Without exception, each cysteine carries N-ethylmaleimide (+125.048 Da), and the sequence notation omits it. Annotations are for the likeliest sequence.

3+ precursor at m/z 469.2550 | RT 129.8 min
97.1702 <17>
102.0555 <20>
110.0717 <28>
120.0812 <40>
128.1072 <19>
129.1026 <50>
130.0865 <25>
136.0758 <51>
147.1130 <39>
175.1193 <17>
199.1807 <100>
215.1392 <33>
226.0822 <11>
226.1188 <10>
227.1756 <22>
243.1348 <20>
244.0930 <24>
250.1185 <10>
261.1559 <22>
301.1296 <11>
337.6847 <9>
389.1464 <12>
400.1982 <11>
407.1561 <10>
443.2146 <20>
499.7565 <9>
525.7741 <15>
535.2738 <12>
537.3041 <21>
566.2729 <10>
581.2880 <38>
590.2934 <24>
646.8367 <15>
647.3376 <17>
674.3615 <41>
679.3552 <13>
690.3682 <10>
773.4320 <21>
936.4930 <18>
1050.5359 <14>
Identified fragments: 147.1130: y1 +K | 261.1559: y2 +N | 537.3041: y4 +YL | 674.3615: y5 +H | 337.6847: y5²⁺ | 773.4320: y6 +V | 936.4930: y7 +Y | 1050.5359: y8 +N | 525.7741: y8²⁺ | 590.2934: y9²⁺ +E | 646.8367: y10²⁺ +L | 227.1756: b2 +LL | 129.1026: y1-H2O | 130.0865: y1-NH3 | 581.2880: y9-H2O²⁺ | 199.1807: a2 | 215.1392: int. LE-CO | 226.0822: int. EN-H2O | 243.1348: int. LE | 244.0930: int. EN | 301.1296: int. HY | 389.1464: int. ENY-H2O | 400.1982: int. YVH | 407.1561: int. ENY | 102.0555: Imm-E | 110.0717: Imm-H | 136.0758: Imm-Y | 647.3376: y10²⁺ 13C
Call: LLENYVHYLNK
ID confidence: 0.99
PTMs: none
Calculated monoisotopic mass: 1404.7402 Da
Precursor mass error: +2.1 ppm
Share of listed intensity explained: 80%
Backbone bonds with an ion: 9 of 10
Measured neutral mass: 1404.743 Da
Residues the ladder does not order: Y8-L9

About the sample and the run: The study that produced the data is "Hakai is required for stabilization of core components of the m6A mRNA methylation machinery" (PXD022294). The sample derives from Drosophila melanogaster. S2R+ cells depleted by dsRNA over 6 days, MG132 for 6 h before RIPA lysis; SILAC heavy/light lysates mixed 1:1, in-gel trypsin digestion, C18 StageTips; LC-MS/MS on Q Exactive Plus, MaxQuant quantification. Sample conditions: strain: S2R+; material: cells; genotype: control knockdown (lacZ dsRNA). The proteins were cleaved with trypsin. Acquisition details: instrument Q Exactive Plus, fragmentation HCD.